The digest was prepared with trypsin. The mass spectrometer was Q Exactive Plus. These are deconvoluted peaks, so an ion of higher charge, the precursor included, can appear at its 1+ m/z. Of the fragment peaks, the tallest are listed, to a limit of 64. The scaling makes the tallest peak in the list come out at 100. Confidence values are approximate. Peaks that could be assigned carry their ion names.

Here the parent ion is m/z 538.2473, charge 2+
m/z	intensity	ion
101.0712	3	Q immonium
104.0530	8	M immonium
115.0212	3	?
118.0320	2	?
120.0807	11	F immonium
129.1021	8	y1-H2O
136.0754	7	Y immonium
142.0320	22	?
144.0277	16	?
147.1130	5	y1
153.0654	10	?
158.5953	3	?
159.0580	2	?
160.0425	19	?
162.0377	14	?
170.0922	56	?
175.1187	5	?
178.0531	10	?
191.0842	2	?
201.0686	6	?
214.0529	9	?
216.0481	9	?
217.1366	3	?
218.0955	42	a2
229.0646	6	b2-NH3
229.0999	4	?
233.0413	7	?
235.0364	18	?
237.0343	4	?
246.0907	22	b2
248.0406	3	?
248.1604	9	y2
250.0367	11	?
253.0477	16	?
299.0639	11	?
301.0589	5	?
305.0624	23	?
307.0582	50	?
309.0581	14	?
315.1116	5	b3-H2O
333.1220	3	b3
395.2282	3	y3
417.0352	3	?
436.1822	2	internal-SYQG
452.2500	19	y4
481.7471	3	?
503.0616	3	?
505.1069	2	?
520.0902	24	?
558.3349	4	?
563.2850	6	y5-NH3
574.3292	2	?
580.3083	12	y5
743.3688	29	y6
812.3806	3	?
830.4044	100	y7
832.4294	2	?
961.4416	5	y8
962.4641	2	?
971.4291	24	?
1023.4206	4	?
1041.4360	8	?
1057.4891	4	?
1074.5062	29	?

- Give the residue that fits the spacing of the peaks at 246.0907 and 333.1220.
  The difference is 87.0313, which corresponds to serine (S), residue mass 87.0320.

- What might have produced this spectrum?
  NMSYQGFTK, probability 0.99

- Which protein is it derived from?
  Leucine--tRNA ligase, cytoplasmic (LARS1, Q9P2J5), residues 333 to 341.